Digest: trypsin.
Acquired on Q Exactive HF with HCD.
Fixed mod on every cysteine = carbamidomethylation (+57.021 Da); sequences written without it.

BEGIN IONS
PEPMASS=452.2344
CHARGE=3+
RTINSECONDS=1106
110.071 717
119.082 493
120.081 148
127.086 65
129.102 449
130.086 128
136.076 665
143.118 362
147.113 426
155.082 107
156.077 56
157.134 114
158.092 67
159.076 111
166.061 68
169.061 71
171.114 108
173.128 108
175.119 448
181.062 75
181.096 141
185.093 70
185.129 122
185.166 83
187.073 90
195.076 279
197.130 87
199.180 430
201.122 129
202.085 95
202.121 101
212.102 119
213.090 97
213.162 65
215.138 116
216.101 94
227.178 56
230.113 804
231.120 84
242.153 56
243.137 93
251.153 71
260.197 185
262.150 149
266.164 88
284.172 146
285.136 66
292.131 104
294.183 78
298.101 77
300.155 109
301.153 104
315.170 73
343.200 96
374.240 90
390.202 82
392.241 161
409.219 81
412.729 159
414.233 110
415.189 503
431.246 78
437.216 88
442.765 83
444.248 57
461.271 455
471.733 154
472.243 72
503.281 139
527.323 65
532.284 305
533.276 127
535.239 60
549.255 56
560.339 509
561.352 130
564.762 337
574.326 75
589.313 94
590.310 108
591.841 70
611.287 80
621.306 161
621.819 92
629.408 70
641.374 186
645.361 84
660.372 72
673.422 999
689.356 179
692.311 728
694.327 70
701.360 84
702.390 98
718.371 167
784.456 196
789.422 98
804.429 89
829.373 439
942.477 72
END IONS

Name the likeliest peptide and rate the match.
1. LLGEIHCGSNVR, 99%

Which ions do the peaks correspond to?
y1	175.119
y5	532.284
y6	692.311
y7	829.373
y7++	415.189
y8++	471.733
y10++	564.762
y11++	621.306
b2	227.178
y1-NH3	158.092
b6-H2O	645.361
a2	199.180
int LGE	300.155
int SNV	301.153
int GEIH	437.216
Imm-H	110.071
Likely also present: TQLVSNLK, charge 2, m/z 451.77; its peaks: y1 147.113, b2 230.113, y2 260.197, b3 343.200, y3 374.240, y4 461.271, y5 560.339, y6 673.422